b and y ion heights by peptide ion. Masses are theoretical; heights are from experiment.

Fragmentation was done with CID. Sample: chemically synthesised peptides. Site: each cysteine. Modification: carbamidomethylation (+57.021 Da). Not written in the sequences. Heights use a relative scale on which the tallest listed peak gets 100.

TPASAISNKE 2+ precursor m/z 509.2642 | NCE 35
148.060 / 4 = y1
199.108 / 19 = b2
270.145 / 26 = b3
276.155 / 9 = y2
331.179 / 2 = y6(2+)
357.177 / 18 = b4
390.198 / 18 = y3
410.214 / 32 = y8(2+)
428.214 / 33 = b5
435.738 / 14 = b9(2+)
458.740 / 100 = y9(2+)
477.230 / 89 = y4
541.298 / 42 = b6
590.314 / 54 = y5
628.330 / 11 = b7
661.352 / 39 = y6
742.373 / 11 = b8
748.384 / 51 = y7
819.421 / 51 = y8
870.468 / 23 = b9
916.473 / 5 = y9

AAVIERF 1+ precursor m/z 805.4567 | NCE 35
242.150 / 16 = b3
322.187 / 53 = y2
355.234 / 14 = b4
451.230 / 6 = y3
484.277 / 13 = b5
564.314 / 7 = y4
640.378 / 100 = b6
663.382 / 12 = y5
734.420 / 5 = y6

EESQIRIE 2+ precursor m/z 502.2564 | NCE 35
148.060 / 5 = y1
259.092 / 4 = b2
261.145 / 22 = y2
329.698 / 3 = y5(2+)
346.124 / 1 = b3
372.188 / 2 = b6(2+)
373.214 / 13 = y6(2+)
417.246 / 100 = y3
428.730 / 6 = b7(2+)
437.735 / 13 = y7(2+)
474.183 / 12 = b4
530.330 / 40 = y4
587.267 / 4 = b5
658.388 / 4 = y5
743.368 / 7 = b6
745.420 / 16 = y6
856.452 / 4 = b7

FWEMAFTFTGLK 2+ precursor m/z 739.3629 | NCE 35
317.218 / 7 = y3
334.155 / 41 = b2
418.266 / 10 = y4
463.198 / 28 = b3
565.334 / 18 = y5
572.789 / 2 = y10(2+)
594.238 / 15 = b4
665.275 / 41 = b5
666.382 / 44 = y6
812.344 / 22 = b6
813.451 / 80 = y7
884.488 / 53 = y8
913.391 / 11 = b7
1015.528 / 56 = y9
1060.460 / 7 = b8
1144.571 / 100 = y10
1161.507 / 6 = b9
1330.650 / 1 = y11
1331.613 / 10 = b11

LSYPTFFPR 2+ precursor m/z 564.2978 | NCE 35
175.119 / 1 = y1
201.123 / 4 = b2
272.172 / 5 = y2
334.182 / 2 = y5(2+)
364.187 / 7 = b3
382.708 / 12 = y6(2+)
419.240 / 12 = y3
461.239 / 1 = b4
464.240 / 100 = y7(2+)
667.356 / 5 = y5
709.356 / 5 = b6
764.409 / 99 = y6
856.424 / 4 = b7
927.472 / 20 = y7
953.477 / 2 = b8
1014.504 / 4 = y8

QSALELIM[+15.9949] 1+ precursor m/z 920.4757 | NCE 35
279.137 / 3 = y2
287.135 / 2 = b3
392.221 / 8 = y3
400.219 / 3 = b4
521.264 / 8 = y4
529.262 / 16 = b5
634.348 / 9 = y5
642.346 / 47 = b6
705.385 / 6 = y6
755.430 / 100 = b7
792.417 / 1 = y7

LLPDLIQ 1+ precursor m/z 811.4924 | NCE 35
439.255 / 19 = b4
552.339 / 24 = b5
585.324 / 100 = y5
665.423 / 95 = b6
698.408 / 2 = y6

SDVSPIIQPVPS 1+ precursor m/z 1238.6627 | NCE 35
399.224 / 2 = y4
527.282 / 13 = y5
599.304 / 3 = b6
640.366 / 4 = y6
712.388 / 11 = b7
753.451 / 2 = y7
840.446 / 55 = b8
850.503 / 19 = y8
937.499 / 8 = b9
1036.604 / 100 = y10
1133.620 / 4 = b11